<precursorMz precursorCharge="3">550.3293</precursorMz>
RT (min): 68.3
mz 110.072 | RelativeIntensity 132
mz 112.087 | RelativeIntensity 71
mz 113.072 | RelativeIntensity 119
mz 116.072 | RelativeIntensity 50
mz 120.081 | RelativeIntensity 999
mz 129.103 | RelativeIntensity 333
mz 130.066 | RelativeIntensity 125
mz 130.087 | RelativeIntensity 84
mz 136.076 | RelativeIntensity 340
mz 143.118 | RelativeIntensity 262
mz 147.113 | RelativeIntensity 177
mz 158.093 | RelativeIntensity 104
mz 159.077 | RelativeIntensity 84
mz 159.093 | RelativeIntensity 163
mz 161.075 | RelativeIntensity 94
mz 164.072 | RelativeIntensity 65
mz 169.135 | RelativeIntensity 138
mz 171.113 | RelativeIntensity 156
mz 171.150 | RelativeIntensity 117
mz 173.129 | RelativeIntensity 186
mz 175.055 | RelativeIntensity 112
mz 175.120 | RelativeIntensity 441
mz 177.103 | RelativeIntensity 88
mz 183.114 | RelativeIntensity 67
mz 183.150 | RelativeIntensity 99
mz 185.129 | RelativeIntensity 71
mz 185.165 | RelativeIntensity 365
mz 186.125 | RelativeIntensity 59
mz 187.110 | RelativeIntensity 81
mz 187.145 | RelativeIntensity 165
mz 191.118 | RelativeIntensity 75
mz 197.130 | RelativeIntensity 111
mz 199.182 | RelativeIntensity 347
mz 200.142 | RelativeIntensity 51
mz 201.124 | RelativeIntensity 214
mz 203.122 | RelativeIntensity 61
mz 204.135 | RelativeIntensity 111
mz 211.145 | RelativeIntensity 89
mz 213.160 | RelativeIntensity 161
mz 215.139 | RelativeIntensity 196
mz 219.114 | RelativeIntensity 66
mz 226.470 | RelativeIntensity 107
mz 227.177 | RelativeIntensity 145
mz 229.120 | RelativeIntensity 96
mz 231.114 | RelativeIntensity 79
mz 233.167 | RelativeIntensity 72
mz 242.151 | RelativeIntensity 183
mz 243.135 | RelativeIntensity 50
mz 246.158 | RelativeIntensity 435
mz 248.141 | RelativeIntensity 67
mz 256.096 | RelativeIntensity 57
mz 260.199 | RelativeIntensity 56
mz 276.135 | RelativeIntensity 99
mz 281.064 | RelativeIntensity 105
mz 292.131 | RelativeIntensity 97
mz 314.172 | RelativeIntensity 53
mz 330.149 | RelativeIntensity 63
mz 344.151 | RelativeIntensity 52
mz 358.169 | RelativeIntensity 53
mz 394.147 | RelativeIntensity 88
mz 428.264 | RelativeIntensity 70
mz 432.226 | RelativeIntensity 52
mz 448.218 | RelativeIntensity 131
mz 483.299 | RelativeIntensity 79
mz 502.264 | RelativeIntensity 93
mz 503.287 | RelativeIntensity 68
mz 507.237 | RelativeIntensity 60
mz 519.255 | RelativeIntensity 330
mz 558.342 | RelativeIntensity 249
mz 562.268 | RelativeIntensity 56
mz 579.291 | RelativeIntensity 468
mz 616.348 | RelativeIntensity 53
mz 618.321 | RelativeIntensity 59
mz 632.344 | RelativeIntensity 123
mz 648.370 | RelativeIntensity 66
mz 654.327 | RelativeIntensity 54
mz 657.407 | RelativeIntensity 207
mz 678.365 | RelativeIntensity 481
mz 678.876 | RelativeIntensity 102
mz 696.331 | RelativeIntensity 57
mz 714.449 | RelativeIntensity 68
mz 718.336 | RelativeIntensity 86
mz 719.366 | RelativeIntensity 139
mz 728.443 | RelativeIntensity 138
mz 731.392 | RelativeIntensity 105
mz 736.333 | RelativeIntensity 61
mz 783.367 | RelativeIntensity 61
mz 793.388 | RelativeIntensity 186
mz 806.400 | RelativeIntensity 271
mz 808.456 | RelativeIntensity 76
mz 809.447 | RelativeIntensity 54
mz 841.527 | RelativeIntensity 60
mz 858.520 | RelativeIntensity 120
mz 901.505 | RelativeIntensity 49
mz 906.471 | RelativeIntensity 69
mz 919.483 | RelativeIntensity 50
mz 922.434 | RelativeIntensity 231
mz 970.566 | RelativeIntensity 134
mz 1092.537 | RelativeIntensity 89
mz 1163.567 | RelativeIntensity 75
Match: LIAANPVELAVGNIVR (good, 90%)
Modifications: none | Molecular formula: C74H129N21O21 | Calculated mass: 1647.9672 Da | Error: -0.7 ppm | Backbone bonds with an ion: 8 of 15 | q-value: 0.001
Annotated peaks: immonium R-NH3 112.09, y1-NH3 158.09, y1 175.12, a2 199.18, b2 227.18, b5 483.30, y5 558.34, y6 657.41, y7 728.44, b8 808.46, y8 841.53, y9 970.57

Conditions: Cleavage enzyme: trypsin. Method used for fragmentation: HCD.